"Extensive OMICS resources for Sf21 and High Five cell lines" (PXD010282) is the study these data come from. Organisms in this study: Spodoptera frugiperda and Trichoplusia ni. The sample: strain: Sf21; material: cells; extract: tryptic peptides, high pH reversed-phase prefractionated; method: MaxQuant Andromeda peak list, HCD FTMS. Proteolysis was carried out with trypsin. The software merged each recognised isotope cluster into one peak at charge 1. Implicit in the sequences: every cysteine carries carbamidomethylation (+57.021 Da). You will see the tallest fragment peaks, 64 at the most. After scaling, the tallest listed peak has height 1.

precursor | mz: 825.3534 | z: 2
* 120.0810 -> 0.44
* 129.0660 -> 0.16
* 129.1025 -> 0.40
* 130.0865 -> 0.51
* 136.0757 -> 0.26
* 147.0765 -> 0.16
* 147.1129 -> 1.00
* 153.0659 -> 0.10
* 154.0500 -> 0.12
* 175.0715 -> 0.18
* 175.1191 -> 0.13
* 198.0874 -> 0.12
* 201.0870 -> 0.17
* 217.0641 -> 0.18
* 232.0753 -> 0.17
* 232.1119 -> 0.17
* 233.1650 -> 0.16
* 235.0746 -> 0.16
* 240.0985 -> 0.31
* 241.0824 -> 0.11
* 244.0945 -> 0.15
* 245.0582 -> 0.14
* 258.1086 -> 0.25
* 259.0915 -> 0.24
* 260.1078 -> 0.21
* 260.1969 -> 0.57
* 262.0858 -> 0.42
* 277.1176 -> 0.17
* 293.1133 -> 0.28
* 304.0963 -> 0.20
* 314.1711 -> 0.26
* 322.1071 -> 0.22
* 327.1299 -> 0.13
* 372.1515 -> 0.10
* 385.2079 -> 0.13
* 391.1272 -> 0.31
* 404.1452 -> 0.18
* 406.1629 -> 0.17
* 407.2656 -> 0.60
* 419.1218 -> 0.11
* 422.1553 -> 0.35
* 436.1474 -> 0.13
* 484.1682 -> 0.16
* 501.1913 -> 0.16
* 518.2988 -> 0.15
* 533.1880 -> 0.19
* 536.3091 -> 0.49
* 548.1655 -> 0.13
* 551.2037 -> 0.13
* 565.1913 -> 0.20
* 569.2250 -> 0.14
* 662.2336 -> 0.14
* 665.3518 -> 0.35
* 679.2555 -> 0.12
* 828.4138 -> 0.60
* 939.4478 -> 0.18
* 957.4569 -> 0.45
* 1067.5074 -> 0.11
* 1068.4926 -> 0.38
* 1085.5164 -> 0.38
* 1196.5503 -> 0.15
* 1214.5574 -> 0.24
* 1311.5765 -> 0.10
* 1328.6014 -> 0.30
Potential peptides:
1. SSM[Oxidation]NEQEYEEFIK | 99%
Molecular formula: C70H104N16O28S
Theoretical neutral mass: 1648.6927 Da
Protein: 3-oxoacyl-[acyl-carrier-protein] reductase FabG-like (LOC118268206, A0A2H1WLI7)
Position in protein: 196-208
Species: Spodoptera frugiperda
Precursor neutral mass: 1648.692 Da
Labelled peaks:
* 120.0810 -> 0.44 <imm F>
* 129.0660 -> 0.16 <?>
* 129.1025 -> 0.40 <y1-H2O>
* 130.0865 -> 0.51 <y1-NH3>
* 136.0757 -> 0.26 <imm Y>
* 147.0765 -> 0.16 <a2>
* 147.1129 -> 1.00 <y1>
* 153.0659 -> 0.10 <?>
* 154.0500 -> 0.12 <?>
* 175.0715 -> 0.18 <b2>
* 175.1191 -> 0.13 <?>
* 198.0874 -> 0.12 <?>
* 201.0870 -> 0.17 <?>
* 217.0641 -> 0.18 <int SM[Oxidation]-H2O>
* 232.0753 -> 0.17 <?>
* 232.1119 -> 0.17 <?>
* 233.1650 -> 0.16 <?>
* 235.0746 -> 0.16 <int SM[Oxidation]>
* 240.0985 -> 0.31 <?>
* 241.0824 -> 0.11 <int EE-H2O>
* 244.0945 -> 0.15 <int NE>
* 245.0582 -> 0.14 <?>
* 258.1086 -> 0.25 <b3-CH4SO>
* 259.0915 -> 0.24 <int EE>
* 260.1078 -> 0.21 <?>
* 260.1969 -> 0.57 <y2>
* 262.0858 -> 0.42 <int M[Oxidation]N>
* 277.1176 -> 0.17 <int EF>
* 293.1133 -> 0.28 <int EY>
* 304.0963 -> 0.20 <b3-H2O>
* 314.1711 -> 0.26 <?>
* 322.1071 -> 0.22 <b3>
* 327.1299 -> 0.13 <?>
* 372.1515 -> 0.10 <b4-CH4SO>
* 385.2079 -> 0.13 <?>
* 391.1272 -> 0.31 <int M[Oxidation]NE>
* 404.1452 -> 0.18 <int EYE-H2O>
* 406.1629 -> 0.17 <int EEF>
* 407.2656 -> 0.60 <y3>
* 419.1218 -> 0.11 <b4-NH3>
* 422.1553 -> 0.35 <int EYE>
* 436.1474 -> 0.13 <b4>
* 484.1682 -> 0.16 <?>
* 501.1913 -> 0.16 <b5-CH4SO>
* 518.2988 -> 0.15 <y4-H2O>
* 533.1880 -> 0.19 <?>
* 536.3091 -> 0.49 <y4>
* 548.1655 -> 0.13 <b5-NH3>
* 551.2037 -> 0.13 <?>
* 565.1913 -> 0.20 <b5>
* 569.2250 -> 0.14 <int YEEF>
* 662.2336 -> 0.14 <?>
* 665.3518 -> 0.35 <y5>
* 679.2555 -> 0.12 <?>
* 828.4138 -> 0.60 <y6>
* 939.4478 -> 0.18 <y7-H2O>
* 957.4569 -> 0.45 <y7>
* 1067.5074 -> 0.11 <y8-H2O>
* 1068.4926 -> 0.38 <y8-NH3>
* 1085.5164 -> 0.38 <y8>
* 1196.5503 -> 0.15 <y9-H2O>
* 1214.5574 -> 0.24 <y9>
* 1311.5765 -> 0.10 <y10-NH3>
* 1328.6014 -> 0.30 <y10>